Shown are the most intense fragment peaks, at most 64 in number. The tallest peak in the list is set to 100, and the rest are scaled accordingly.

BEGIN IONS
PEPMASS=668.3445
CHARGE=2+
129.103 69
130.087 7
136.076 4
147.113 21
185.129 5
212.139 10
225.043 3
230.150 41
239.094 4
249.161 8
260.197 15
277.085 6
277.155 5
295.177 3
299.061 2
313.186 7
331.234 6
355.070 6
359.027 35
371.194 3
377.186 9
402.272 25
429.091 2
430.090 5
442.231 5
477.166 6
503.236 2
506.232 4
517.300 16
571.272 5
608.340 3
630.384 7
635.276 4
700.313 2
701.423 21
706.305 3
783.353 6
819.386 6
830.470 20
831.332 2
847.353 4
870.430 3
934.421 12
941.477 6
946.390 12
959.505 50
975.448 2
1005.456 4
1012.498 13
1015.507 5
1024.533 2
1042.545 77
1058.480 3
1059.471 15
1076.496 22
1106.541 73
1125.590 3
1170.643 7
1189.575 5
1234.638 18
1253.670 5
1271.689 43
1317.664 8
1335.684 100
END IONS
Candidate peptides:
1. TKM[+15.9949]EEAIDAAIK - 99%
Mods: oxidation on M3
Bonds covered: 11 of 11
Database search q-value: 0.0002
Neutral mass: 1334.674 Da
Order not shown by the fragments: none
Marked peaks:
129.10 y1-H2O
130.09 y1-NH3
147.11 y1
185.13 internal AI
212.14 b2-H2O
230.15 b2
260.20 y2
277.09 internal M[+15.9949]E
313.19 b3-CH4SO
331.23 y3
371.19 internal AIDA
377.19 b3
402.27 y4
442.23 b4-CH4SO
477.17 internal M[+15.9949]EEA
503.24 b9++
506.23 b4
517.30 y5
571.27 b5-CH4SO
630.38 y6
635.28 b5
701.42 y7
706.31 b6
819.39 b7
830.47 y8
934.42 b8
959.51 y9
1005.46 b9
1012.50 b10-CH4SO
1042.55 y10-CH4SO
1058.48 b10-H2O
1059.47 b10-NH3
1076.50 b10
1106.54 y10
1170.64 y11-CH4SO
1189.58 b11
1234.64 y11
1335.68 parent

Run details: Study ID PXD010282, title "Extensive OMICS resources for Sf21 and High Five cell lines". Species listed for the study: Spodoptera frugiperda and Trichoplusia ni. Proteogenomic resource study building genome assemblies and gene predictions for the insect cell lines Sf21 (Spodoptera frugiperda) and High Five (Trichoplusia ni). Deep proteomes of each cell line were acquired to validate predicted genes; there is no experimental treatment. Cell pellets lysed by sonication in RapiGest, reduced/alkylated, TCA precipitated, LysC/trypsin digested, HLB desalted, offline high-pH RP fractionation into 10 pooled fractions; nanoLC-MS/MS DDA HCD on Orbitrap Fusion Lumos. Conditions of this sample: strain: High Five; material: cells; extract: tryptic peptides, high pH reversed-phase prefractionated; method: MaxQuant Andromeda peak list, HCD FTMS. The protease here was trypsin. The peak lists were processed by MaxQuant, which moves fragments of known charge to their 1+ m/z.